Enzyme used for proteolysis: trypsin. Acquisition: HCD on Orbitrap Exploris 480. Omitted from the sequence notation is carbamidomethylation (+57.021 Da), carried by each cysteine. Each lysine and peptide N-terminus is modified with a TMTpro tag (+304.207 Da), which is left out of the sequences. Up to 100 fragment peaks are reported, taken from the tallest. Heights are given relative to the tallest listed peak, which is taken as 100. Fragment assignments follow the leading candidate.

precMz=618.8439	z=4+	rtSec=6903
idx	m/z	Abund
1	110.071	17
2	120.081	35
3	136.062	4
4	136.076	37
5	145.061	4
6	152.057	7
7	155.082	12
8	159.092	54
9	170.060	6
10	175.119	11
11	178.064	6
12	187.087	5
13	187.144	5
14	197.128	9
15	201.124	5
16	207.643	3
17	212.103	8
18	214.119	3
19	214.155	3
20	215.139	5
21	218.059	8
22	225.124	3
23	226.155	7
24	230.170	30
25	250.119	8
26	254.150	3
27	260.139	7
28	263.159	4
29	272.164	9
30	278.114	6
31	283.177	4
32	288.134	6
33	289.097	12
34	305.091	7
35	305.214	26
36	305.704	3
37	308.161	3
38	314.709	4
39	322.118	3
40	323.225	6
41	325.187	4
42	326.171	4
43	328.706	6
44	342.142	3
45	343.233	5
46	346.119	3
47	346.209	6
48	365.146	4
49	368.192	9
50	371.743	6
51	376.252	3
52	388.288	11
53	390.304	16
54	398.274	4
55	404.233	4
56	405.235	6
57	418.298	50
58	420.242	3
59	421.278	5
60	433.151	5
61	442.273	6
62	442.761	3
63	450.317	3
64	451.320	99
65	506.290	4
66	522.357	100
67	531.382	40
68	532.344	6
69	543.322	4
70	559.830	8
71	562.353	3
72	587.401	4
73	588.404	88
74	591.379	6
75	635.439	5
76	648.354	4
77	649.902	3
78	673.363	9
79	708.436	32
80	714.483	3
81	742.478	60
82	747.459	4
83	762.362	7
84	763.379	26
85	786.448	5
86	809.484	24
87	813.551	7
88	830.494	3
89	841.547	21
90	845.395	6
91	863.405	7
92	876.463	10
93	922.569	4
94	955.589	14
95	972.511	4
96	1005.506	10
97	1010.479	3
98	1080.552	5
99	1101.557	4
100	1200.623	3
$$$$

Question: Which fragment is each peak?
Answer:
* 451.320 = y1
* 522.357 = y2
* 708.436 = y3
* 809.484 = y4
* 922.569 = y5
* 418.298 = b1
* 531.382 = b2
* 588.404 = b3
* 742.478 = b5
* 841.547 = b6
* 955.589 = b7
* 346.209 = y3-NH3++
* 390.304 = a1
* 714.483 = a5
* 813.551 = a6
* 145.061 = int(SG)
* 155.082 = int(GP)
* 187.144 = int(IT-CO)
* 197.128 = int(IT-H2O)
* 212.103 = int(GPG)
* 214.119 = int(VN)
* 215.139 = int(IT)
* 218.059 = int(GC)
* 250.119 = int(NY-CO)
* 254.150 = int(PGV)
* 260.139 = int(TW-CO)
* 278.114 = int(NY)
* 288.134 = int(TW)
* 289.097 = int(CQ)
* 305.091 = int(SGC)
* 325.187 = int(LGPG)
* 346.119 = int(GCQ)
* 365.146 = int(NYS)
* 368.192 = int(PGVN)
* 433.151 = int(SGCQ)
* 136.076 = imm. Y
* 159.092 = imm. W
* 305.214 = tag ion

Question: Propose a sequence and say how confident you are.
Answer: LLGPGVNYSGCQITWAK
Est. probability: 99%
Likely co-fragmented peptide: DIDDLELTLAK, charge 3, m/z 618.69; its peaks: y3 635.439, b3 648.354, b4 763.379, b5 876.463, b6 1005.506